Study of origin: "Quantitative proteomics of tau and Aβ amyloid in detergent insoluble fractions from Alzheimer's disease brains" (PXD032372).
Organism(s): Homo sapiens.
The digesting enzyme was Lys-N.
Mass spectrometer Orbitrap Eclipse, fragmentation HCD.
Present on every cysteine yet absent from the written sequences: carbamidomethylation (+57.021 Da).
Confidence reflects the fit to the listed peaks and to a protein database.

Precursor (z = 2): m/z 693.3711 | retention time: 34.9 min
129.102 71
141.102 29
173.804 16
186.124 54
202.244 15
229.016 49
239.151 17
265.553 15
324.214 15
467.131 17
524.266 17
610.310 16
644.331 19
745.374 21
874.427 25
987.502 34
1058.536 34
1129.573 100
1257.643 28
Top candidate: KQAALEEEQARL (prob. 0.99)
Modifications: none
Molecular formula: C58H100N18O21
Theoretical neutral mass: 1384.7310 Da
Matched intensity: 44%
Cleavages seen: 6 of 11
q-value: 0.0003
Organism: Homo sapiens
Neutral mass: 1384.728 Da
Ions assigned: 239.151 b2-H2O, 745.374 y6, 874.427 y7, 987.502 y8, 1058.536 y9, 1129.573 y10, 1257.643 y11